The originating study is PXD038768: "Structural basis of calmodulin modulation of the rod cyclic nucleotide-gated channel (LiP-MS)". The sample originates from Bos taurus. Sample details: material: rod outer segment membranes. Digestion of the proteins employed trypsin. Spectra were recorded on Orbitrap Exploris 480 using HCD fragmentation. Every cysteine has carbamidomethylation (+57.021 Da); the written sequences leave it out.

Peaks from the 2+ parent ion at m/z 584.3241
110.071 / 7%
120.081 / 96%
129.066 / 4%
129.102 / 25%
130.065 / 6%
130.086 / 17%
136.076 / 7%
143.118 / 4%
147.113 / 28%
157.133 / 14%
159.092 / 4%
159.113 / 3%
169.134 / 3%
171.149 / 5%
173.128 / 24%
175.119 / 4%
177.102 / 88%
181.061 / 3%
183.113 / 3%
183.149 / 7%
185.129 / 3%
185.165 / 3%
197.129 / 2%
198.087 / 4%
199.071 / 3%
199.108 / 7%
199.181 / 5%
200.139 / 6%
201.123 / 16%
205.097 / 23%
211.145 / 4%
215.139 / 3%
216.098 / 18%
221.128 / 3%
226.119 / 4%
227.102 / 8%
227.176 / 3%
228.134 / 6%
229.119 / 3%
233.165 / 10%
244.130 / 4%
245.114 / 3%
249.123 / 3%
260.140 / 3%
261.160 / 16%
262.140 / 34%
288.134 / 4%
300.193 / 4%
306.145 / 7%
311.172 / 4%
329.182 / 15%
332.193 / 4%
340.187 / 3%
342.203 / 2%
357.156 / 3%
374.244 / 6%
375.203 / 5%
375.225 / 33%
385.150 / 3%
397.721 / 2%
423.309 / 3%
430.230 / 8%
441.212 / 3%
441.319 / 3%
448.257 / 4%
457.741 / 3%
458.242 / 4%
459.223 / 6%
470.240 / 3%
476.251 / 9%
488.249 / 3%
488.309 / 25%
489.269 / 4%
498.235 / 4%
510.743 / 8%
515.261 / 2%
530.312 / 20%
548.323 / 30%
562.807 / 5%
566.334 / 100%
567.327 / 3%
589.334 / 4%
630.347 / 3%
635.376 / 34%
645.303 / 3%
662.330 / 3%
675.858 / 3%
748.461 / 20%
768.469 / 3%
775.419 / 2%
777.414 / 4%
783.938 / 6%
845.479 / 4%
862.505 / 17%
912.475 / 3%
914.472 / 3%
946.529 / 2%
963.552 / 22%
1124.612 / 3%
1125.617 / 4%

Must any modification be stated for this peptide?
No, none to report.

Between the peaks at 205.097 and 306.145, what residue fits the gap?
Peak-to-peak difference 101.048; matches threonine (T), residue mass 101.048.

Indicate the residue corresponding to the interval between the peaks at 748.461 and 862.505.
The spacing of 114.044 matches asparagine (N), whose residue mass is 114.043.

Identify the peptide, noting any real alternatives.
GFTNLFILDK
Confidence in the match: 0.99

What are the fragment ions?
120.081 is immonium F, 129.102 is y1-H2O, 130.086 is y1-NH3, 147.113 is y1, 177.102 is a2, 198.087 is int TN-H2O, 199.181 is int IL-CO, 200.139 is int NL-CO, 201.123 is int LD-CO, 205.097 is b2, 216.098 is int TN, 221.128 is int FT-CO, 227.176 is int IL, 228.134 is int NL, 229.119 is int LD, 233.165 is int LF-CO, 244.130 is y2-H2O, 245.114 is y2-NH3, 249.123 is int FT, 261.160 is int LF, 262.140 is y2, 288.134 is b3-H2O, 306.145 is b3, 311.172 is int TNL-H2O, 329.182 is int TNL, 342.203 is int ILD, 374.244 is int LFI, 375.203 is int NLF, 375.225 is y3, 476.251 is int FTNL, 488.309 is y4, 489.269 is int FILD, 515.261 is b5-H2O, 635.376 is y5, 662.330 is b6-H2O, 748.461 is y6, 775.419 is b7-H2O, 845.479 is y7-NH3, 862.505 is y7, 946.529 is y8-NH3, 963.552 is y8

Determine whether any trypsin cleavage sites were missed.
No missed cleavages.

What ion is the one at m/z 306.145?
That peak, m/z 306.145, is b3: the first 3 residues (GFT), charge 1+.